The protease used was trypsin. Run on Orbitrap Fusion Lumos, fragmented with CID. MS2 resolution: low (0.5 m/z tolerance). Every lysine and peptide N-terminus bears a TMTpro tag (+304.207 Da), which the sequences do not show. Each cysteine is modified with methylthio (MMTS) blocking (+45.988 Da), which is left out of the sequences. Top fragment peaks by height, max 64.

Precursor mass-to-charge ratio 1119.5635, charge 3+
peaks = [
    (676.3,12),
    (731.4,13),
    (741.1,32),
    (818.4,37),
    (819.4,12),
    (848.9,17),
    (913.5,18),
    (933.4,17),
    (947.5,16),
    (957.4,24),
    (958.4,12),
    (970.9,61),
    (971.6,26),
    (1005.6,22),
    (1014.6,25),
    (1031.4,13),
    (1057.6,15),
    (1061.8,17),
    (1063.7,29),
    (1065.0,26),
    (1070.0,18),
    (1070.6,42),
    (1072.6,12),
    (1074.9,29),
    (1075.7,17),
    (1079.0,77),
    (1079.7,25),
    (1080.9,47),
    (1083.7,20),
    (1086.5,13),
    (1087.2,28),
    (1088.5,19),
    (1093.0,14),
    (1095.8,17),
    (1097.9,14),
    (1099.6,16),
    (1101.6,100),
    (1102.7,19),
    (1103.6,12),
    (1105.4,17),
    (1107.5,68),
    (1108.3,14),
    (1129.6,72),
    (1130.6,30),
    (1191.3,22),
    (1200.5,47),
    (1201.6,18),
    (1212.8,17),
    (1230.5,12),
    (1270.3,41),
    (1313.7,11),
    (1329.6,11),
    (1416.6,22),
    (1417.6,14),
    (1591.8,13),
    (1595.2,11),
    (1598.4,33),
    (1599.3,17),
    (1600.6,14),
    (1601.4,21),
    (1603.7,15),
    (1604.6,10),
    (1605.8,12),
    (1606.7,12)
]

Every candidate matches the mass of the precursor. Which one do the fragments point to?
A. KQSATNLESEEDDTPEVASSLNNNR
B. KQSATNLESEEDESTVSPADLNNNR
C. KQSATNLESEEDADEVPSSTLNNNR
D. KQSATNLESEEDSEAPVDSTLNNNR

KQSATNLESEEDSEAPVDSTLNNNR (D). Ion matches (b and y): 10 for A, 11 for B, 14 for C and 18 for D.

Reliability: 0.99
Labelled peaks: 1079.0 b14^2, 1129.6 y10, 970.9 b12^2, 1200.5 y11, 1270.3 b18^2, 818.4 y7, 741.1 b8^2, 1130.6 y10 isotope, 1014.6 b13^2, 1416.6 y13, 1005.6 b4-H2O or b13-H2O^2, 1201.6 y11 isotope, 913.5 b11^2, 848.9 b10^2, 933.4 y8, 1212.8 b17^2, 1417.6 y13 isotope, 731.4 y6, 1591.8 b24^2, 819.4 y7 isotope, 676.3 b7^2, 1329.6 y12, 1313.7 b19^2